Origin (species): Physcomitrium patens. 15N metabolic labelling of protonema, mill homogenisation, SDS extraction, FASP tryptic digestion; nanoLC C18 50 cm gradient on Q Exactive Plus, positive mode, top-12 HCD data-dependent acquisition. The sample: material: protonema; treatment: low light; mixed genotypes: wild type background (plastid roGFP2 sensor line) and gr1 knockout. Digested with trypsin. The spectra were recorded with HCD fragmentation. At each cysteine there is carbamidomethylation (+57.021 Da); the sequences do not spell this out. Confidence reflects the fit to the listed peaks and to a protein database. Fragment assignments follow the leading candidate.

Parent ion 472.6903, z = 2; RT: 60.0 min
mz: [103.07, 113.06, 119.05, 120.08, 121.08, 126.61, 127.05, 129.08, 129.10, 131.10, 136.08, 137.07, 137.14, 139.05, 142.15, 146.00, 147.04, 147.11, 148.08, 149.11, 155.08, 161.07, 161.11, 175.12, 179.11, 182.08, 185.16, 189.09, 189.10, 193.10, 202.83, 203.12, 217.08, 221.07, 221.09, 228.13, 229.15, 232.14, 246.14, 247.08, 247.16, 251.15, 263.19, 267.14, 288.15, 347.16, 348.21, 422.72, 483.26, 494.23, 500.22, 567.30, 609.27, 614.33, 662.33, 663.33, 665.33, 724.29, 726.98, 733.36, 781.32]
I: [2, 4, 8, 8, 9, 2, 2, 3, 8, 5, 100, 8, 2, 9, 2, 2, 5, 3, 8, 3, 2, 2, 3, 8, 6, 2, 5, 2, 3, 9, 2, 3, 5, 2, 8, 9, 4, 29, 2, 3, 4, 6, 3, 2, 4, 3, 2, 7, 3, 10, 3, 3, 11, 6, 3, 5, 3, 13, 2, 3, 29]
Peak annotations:
175.12	y1 +R
232.14	y2 +G
347.16	y3 +D
494.23	y4 +F
609.27	y5 +D
724.29	y6 +D
781.32	y7 +G
221.09	b2 +YG
193.10	a2
120.08	imm. F
136.08	imm. Y
Likeliest peptide: YGDDFDGR
Confidence: very high, 99%
Other possibilities: -
Mods: none
Formula: C40H53N11O16
Theoretical neutral mass: 943.3672 Da
Error: -1.2 ppm
Backbone bonds with an ion: 7 of 7
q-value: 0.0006
Taxon: Physcomitrium patens
Observed mass: 943.366 Da